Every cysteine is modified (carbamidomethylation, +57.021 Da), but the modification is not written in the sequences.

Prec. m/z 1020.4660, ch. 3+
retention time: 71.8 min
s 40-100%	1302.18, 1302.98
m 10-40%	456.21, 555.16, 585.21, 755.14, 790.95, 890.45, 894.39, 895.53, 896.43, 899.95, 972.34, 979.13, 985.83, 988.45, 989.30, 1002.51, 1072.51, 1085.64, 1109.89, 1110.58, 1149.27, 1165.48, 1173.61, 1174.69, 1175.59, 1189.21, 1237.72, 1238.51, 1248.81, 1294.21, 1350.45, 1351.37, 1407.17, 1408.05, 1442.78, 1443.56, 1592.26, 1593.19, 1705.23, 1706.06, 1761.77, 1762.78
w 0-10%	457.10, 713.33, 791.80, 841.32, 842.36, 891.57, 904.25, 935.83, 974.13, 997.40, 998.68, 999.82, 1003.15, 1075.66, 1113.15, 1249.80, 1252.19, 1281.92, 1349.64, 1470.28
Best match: DHGEVGMEEEPFALGAEASNFQQEPIAR as its M+1 isotope
P(correct): 0.90
Formula: C131H196N36O47S
Intensity explained: 38%
Bond coverage: 11 of 27
Order taken from the database: D1-E17
Peak annotations: y4 (456.21); y4 M+1 (457.10); y5 (585.21); y6 (713.33); b15-H2O 2+ (790.95); y7 (841.32); b17 2+ (899.95); b18 2+ (935.83); b19 2+ (979.13); y8 (988.45); b21 2+ (1109.89); b22 2+ (1173.61); b23 2+ (1237.72); y23-H2O 2+ (1252.19); b24 2+ (1302.18); b25 2+ (1350.45); b26 2+ (1407.17); b27 2+ (1442.78)

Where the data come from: The protein sample was treated with trypsin for digestion. The peptide ions were fragmented by CID. MS2 resolution: low (0.5 m/z tolerance).